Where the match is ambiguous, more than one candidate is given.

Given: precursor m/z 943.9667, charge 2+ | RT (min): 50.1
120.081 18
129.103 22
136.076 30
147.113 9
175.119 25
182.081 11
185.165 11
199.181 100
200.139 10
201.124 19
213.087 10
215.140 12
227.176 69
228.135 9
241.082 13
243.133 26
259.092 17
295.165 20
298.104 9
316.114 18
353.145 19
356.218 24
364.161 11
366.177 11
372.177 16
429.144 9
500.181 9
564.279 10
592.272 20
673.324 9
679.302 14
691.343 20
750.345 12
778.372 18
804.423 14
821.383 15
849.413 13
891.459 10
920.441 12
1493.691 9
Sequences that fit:
  ILEEGMAASPEHIDVIY - 80%
  another sequence or form - 20%
Measured neutral mass: 1885.919 Da
Matched peaks: 182.081 [y1] | 295.165 [y2] | 227.176 [b2] | 356.218 [b3] | 673.324 [b6] | 1493.691 [b14] | 199.181 [a2] | 298.104 [internal EEG-18] | 316.114 [internal EEG] | 364.161 [internal PEH] | 366.177 [internal HID] | 372.177 [internal LEE] | 592.272 [internal PEHID] | 691.343 [internal PEHIDV] | 136.076 [immonium Y]

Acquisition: Source organism: Mus musculus. The sample: material: kidney mitochondrial membranes; genotype: wild type; health: healthy; time: age 4-5 weeks. Enzyme used for proteolysis: trypsin. Acquired on Q Exactive HF with HCD.